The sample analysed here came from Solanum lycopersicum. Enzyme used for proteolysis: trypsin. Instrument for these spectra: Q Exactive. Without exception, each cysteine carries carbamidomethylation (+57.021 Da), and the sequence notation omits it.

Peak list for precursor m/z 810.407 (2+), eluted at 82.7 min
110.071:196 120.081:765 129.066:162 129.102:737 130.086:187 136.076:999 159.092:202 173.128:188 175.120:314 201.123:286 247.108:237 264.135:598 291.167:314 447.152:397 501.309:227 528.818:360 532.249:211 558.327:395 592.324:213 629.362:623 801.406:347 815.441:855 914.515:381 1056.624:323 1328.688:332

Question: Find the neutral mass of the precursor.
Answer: It is 1618.799 Da, since (m/z − 1.00728) × 2 gives that value.

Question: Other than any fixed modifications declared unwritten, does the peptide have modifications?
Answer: Modifications to report: none.

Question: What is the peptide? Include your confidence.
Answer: QYGDLEVWAGPLSGK, almost certain, 99%

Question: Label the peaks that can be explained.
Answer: internal AG (129.066), y(1)-H2O (129.102), y(1)-NH3 (130.086), Imm-Y (136.076), Imm-W (159.092), internal LS-CO (173.128), internal LS (201.123), a(2) (264.135), y(3) (291.167), b(4)-NH3 (447.152), y(5) (501.309), y(6) (558.327), y(7) (629.362), precursor-H2O 2+ (801.406), y(8) (815.441), y(9) (914.515), y(13) (1328.688)

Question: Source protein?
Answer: Alpha-galactosidase (LeaGal, Q9SP05), residues 328 to 342; number of other genes with the same peptide: 2.

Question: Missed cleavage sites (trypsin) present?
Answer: No.

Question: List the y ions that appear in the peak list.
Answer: y3, y5, y6, y7, y8, y9 and y13.